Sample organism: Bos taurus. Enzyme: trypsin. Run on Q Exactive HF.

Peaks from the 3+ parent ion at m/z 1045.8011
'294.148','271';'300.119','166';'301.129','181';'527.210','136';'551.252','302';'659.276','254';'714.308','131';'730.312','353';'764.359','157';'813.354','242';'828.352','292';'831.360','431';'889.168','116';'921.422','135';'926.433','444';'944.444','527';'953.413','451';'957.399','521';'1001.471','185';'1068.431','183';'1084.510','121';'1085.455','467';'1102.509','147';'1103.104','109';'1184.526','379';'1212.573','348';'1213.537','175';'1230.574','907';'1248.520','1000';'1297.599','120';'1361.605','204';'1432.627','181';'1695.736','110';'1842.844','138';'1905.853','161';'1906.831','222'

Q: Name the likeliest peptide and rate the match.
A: YHGDSVATLGTQPDSSSAIYQENYEQM[Oxidation]K (99%)

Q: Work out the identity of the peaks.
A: y2 at 294.148, internal PDS at 300.119, b2 at 301.129, y4 at 551.252, b6 at 659.276, y5 at 714.308, b7 at 730.312, y6-CH4SO at 764.359, b8-H2O at 813.354, y6 at 828.352, b8 at 831.360, b9-H2O at 926.433, b9 at 944.444, y16 2+ at 953.413, y7 at 957.399, b10 at 1001.471, y8-NH3 at 1068.431, b11-H2O at 1084.510, y8 at 1085.455, b11 at 1102.509, y9-CH4SO at 1184.526, b12-H2O at 1212.573, b12-NH3 at 1213.537, b12 at 1230.574, y9 at 1248.520, y10-CH4SO at 1297.599, y10 at 1361.605, y11 at 1432.627

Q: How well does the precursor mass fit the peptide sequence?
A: From the calculated m/z, 1045.7998, an error of +1.3 ppm follows.

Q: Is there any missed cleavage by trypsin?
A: No missed sites.

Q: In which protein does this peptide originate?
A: Methylcrotonoyl-CoA carboxylase beta chain, mitochondrial (MCCC2, E1BPP6), residues 23 to 50.

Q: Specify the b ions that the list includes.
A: b2, b6, b7, b8, b9, b10, b11 and b12.